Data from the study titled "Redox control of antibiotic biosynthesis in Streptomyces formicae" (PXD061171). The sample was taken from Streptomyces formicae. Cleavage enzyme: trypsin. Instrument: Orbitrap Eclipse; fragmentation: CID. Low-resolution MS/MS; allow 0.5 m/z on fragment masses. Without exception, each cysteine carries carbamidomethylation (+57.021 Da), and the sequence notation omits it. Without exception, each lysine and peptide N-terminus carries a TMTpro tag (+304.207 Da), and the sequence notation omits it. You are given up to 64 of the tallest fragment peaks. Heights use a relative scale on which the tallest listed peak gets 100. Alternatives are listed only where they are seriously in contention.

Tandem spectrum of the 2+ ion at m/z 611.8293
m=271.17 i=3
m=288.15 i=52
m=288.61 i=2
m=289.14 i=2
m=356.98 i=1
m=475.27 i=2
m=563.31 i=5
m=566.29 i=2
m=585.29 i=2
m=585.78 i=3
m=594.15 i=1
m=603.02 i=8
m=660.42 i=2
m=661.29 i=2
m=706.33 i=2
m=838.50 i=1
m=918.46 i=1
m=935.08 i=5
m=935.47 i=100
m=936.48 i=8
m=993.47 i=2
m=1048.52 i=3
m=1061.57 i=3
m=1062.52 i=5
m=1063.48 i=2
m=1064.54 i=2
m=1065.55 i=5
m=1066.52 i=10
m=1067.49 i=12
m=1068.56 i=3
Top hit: GLCAGGDIR
Posterior probability: 95%
Alternative assignments: none found
PTMs: only the fixed ones
Elemental formula: C44[13C]7H88N14[15N]2O16S
Precursor mass error: -1.6 ppm
Explained intensity: 71%
Backbone bonds with an ion: 4 of 8
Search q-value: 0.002
Residues the ladder does not order: G1-L2, C3-A4, G5-D7
Peak labels:
  935.47 b7
  288.15 y2
  936.48 b7 isotope
  603.02 prec-H2O++
  1048.52 b8
  271.17 y2-NH3
  475.27 b2
  706.33 b4